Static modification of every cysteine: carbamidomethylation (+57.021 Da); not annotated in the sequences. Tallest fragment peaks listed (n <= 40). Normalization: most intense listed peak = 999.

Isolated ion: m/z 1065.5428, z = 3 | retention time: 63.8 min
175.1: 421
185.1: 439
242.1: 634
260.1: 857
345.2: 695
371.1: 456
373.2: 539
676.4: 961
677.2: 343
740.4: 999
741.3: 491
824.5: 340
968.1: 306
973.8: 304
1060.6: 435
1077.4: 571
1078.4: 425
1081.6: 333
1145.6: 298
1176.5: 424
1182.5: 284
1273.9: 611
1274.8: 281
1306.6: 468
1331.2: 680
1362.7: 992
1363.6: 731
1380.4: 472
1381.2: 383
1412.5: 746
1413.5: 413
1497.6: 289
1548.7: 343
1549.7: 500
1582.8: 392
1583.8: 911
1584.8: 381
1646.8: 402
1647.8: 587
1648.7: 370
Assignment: TTGIVLDSGD(-18.01)GVTHNVPIYEGYALPHAIM(+15.99)R (prob. 0.10); or TTGIVLD(-18.01)SGDGVTHNVPIYEGYALPHAIM(+15.99)R (prob. 0.10); or TTGIVLDSGDGVT(-18.01)HNVPIYEGYALPHAIM(+15.99)R (prob. 0.05); or another sequence or form (prob. 0.75)
Positional isomers that this scan does not fully resolve.
Neutral mass: 3193.607 Da
What each peak is, taking the likeliest candidate:
175.1,y1
185.1,b2-18
242.1,b3-18
260.1,b3
373.2,b4
740.4,y6
741.3,y6 M+1
1176.5,y21^2+
1362.7,y25^2+
1548.7,b16
1549.7,y13
1646.8,y14

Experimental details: Sample organism: Homo sapiens. Peptides were generated by digestion with trypsin. The peptide ions were fragmented by HCD; the mass spectrometer was Orbitrap Fusion Lumos. Expect fragment mass errors of up to 0.5 m/z.